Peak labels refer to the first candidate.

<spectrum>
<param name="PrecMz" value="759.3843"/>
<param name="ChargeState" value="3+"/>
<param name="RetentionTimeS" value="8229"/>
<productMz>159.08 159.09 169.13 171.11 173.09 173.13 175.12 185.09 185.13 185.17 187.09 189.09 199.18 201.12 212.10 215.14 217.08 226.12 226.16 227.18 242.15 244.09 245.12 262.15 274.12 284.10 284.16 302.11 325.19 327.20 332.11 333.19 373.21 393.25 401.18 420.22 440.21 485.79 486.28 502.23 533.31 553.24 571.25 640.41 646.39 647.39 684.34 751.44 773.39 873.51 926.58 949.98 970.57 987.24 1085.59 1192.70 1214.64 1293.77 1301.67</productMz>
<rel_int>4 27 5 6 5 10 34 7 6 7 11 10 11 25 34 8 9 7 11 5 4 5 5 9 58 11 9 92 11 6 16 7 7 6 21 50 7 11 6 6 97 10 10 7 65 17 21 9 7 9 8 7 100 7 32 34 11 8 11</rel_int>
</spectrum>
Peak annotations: 175.12 y1, 262.15 y2, 333.19 y3, 420.22 y4, 533.31 y5, 646.39 y6, 873.51 y8, 970.57 y9, 485.79 y9^2, 1085.59 y10, 1214.64 y11, 1301.67 y12, 302.11 b2, 401.18 b3, 502.23 b4, 773.39 b7, 245.12 y2-NH3, 284.10 b2-H2O, 571.25 b5-H2O, 684.34 b6-H2O, 274.12 a2, 159.08 int(SA), 173.09 int(AT), 173.13 int(VT-CO), 185.13 int(IA), 189.09 int(TS), 199.18 int(LI-CO), 201.12 int(VT), 212.10 int(PN), 217.08 int(SE), 227.18 int(LI), 325.19 int(PNL), 332.11 int(SED), 373.21 int(TSIA), 440.21 int(DPNL), 159.09 immonium W
Candidate peptides:
1. DWVTSIATTSEDPNLILSASR: 99%
Modified residues: none | Elemental formula: C98H158N26O36 | Monoisotopic mass: 2275.1332 Da | Mass error: -0.9 ppm | Cleavages seen: 15 of 20 | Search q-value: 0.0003 | Protein match: Guanine nucleotide binding protein beta subunit-like protein (THAPSDRAFT_26063, B8BQ72) | Protein positions: 16-36 | Order taken from the database: D1-W2, S5-A7, N14-L15

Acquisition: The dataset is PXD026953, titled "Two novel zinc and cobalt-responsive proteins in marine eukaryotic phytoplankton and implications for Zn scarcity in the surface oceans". Conditions of this sample: organism: Thalassiosira pseudonana; strain: CCMP1335; material: whole cells; treatment: cobalt added (no zinc); time: log phase; medium: EDTA-buffered trace metal seawater medium. Protease for the digest: trypsin. MS/MS acquired on Q Exactive.